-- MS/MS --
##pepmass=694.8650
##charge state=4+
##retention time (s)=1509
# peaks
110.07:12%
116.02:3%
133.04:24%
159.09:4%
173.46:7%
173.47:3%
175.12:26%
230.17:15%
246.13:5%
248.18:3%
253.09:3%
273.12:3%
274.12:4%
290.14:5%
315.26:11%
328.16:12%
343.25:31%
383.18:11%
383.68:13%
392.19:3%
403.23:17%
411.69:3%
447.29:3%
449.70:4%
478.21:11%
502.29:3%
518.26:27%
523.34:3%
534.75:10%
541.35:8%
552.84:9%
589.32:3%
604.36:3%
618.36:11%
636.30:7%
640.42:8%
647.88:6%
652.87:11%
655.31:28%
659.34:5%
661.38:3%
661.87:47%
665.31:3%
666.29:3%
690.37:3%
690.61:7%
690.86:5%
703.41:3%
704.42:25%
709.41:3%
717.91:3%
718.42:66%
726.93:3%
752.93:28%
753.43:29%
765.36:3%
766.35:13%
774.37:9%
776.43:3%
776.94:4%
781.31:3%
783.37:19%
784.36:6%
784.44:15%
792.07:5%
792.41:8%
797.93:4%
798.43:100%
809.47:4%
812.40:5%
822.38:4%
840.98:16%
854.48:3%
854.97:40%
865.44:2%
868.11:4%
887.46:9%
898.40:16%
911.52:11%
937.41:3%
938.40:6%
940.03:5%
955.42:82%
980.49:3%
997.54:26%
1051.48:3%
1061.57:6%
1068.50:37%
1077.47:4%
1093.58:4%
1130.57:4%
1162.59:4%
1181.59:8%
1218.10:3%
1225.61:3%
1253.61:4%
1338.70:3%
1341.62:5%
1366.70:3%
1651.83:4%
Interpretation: [TMT6plex]-LPTVPRPNMSIC[Carbamidomethyl]ILGDQHDIDR [firm, 99%]
Mods: a TMT 6/10/11-plex tag on the N-terminus and carbamidomethylation on C12 | Formula: C116[13C]4H199N34[15N]O36S2 | Calculated mass: 2775.4363 Da | Mass error: -1.9 ppm | Intensity explained: 75% | Bond coverage: 18 of 21 | From protein: Ribosomal protein (CTHT_0023560, G0S4Z9) | Species: Chaetomium thermophilum
Peak identities:
mz,ion
110.07,imm(H)
133.04,imm(C(cam))
175.12,y1
230.17,tag ion
246.13,internal IC[Carbamidomethyl]-CO
253.09,internal HD
273.12,y2-NH3
274.12,internal IC[Carbamidomethyl]
290.14,y2
315.26,a1
328.16,y5 2+
343.25,b1
383.18,y6-H2O 2+
383.68,y6-NH3 2+
392.19,y6 2+
403.23,y3
447.29,b6 2+
449.70,y7 2+
478.21,y8 2+
518.26,y4
523.34,b3-H2O
534.75,y9 2+
541.35,b3
552.84,b8 2+
618.36,b9 2+
640.42,b4
652.87,b10-H2O 2+
655.31,y5
661.87,b10 2+
690.61,p-NH3 4+
690.86,p-NH3 4+ iso1
709.41,b11-H2O 2+
718.42,b11 2+
765.36,y6-H2O
766.35,y6-NH3
783.37,y6
792.07,b19 3+
792.41,b19 3+ iso1
798.43,b12 2+
854.97,b13 2+
868.11,b21 3+
898.40,y7
911.52,b14 2+
937.41,y8-H2O
938.40,y8-NH3
940.03,b15 2+
955.42,y8
997.54,b16 2+
1051.48,y9-NH3
1061.57,b17 2+
1068.50,y9
1181.59,y10
1341.62,y11

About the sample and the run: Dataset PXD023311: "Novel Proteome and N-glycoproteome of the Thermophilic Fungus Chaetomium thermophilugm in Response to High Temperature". The biological material was derived from Thermochaetoides thermophila. Recorded for this sample: strain: CGMCC 3.17990; material: mycelium; medium: CCM medium; time: 3 days growth; temperature: 30, 50 and 55 °C mixed in one TMT set; fraction: 14. Enzyme used for proteolysis: trypsin. Recorded with HCD fragmentation (instrument: Q Exactive Plus).